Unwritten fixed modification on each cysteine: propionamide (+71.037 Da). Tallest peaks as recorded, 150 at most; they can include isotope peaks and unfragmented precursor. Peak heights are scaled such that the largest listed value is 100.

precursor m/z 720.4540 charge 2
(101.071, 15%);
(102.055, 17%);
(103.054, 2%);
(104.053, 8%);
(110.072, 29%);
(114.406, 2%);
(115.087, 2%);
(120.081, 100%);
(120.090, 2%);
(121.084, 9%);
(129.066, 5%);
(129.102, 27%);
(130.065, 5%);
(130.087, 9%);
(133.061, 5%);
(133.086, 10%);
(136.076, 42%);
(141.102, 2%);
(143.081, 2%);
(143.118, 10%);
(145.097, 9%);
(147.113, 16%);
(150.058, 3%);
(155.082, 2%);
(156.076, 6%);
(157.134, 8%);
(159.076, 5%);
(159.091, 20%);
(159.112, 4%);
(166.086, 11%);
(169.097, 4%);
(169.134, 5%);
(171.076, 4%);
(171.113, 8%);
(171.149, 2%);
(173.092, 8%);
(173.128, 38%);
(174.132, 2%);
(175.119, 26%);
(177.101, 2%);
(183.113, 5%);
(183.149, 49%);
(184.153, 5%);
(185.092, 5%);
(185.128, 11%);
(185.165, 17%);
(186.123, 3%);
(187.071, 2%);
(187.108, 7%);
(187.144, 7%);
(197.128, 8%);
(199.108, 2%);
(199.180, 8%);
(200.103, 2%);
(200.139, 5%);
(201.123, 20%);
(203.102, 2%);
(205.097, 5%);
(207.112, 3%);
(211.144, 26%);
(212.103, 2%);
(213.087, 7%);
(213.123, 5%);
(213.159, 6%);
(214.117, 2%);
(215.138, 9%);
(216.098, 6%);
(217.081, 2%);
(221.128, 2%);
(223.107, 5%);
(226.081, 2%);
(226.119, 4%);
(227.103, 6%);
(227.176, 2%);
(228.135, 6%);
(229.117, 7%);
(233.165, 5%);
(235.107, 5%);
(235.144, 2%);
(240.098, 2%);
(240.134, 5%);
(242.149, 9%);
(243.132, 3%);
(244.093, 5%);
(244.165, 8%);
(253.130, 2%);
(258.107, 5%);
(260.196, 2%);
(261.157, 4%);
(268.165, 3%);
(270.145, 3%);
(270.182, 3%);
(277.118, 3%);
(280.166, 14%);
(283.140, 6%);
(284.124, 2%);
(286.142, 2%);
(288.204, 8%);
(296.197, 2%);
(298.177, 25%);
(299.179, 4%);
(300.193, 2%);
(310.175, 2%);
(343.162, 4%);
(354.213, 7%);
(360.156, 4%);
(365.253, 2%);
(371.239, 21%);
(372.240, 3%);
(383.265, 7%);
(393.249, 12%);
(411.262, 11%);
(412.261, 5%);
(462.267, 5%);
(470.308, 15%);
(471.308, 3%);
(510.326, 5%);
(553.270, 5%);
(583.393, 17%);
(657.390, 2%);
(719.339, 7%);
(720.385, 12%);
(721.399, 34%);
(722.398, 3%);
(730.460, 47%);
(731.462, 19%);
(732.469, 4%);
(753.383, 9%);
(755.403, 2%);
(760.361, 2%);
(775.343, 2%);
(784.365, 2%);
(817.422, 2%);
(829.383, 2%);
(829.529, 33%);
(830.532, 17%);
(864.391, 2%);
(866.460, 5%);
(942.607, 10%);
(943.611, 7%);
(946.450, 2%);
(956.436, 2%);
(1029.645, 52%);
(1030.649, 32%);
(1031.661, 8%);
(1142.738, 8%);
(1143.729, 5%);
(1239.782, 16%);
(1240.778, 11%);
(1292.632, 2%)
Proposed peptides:
1. SLPISLVFLVPVR | 99%
PTMs: none
Precursor error: +1.6 ppm
Bond coverage: 10 of 12
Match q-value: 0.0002
Source protein: Integrin alpha-M (ITGAM, P11215)
Residues: 964-976
Order not shown by the fragments: S1-L2, P11-V12
Labelled peaks: 175.119 = y1; 371.239 = y3; 470.308 = y4; 583.393 = y5; 730.460 = y6; 829.529 = y7; 942.607 = y8; 1029.645 = y9; 1142.738 = y10; 1239.782 = y11; 201.123 = b2; 298.177 = b3; 411.262 = b4; 354.213 = y3-NH3; 183.113 = b2-H2O; 280.166 = b3-H2O; 393.249 = b4-H2O; 173.128 = a2; 270.182 = a3; 383.265 = a4; 169.134 = internal VP-CO; 183.149 = internal LP-CO; 185.165 = internal LV-CO; 197.128 = internal VP; 211.144 = internal LP; 213.159 = internal LV; 296.197 = internal VPV; 300.193 = internal SLV; 510.326 = internal PISLV; 120.081 = immonium F; 121.084 = immonium F isotope; 174.132 = a2 isotope; 184.153 = internal LP-CO isotope; 299.179 = b3 isotope; 372.240 = y3 isotope; 412.261 = b4 isotope; 471.308 = y4 isotope; 731.462 = y6 isotope; 732.469 = y6 2nd isotope; 830.532 = y7 isotope; 943.611 = y8 isotope; 1030.649 = y9 isotope; 1031.661 = y9 2nd isotope; 1240.778 = y11 isotope

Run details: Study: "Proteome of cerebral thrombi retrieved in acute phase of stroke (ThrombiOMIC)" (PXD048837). The sample originates from Homo sapiens. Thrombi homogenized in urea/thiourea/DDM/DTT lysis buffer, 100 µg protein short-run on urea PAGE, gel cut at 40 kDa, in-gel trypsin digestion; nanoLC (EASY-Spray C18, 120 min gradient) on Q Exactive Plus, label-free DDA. Sample conditions: material: cerebral thrombus; clinical group: acute ischemic stroke with large vessel occlusion; treatment: mechanical thrombectomy; extract: gel portion 130-40 kDa, in-gel tryptic digest. Proteolytic enzyme: trypsin. Spectra were acquired by HCD fragmentation.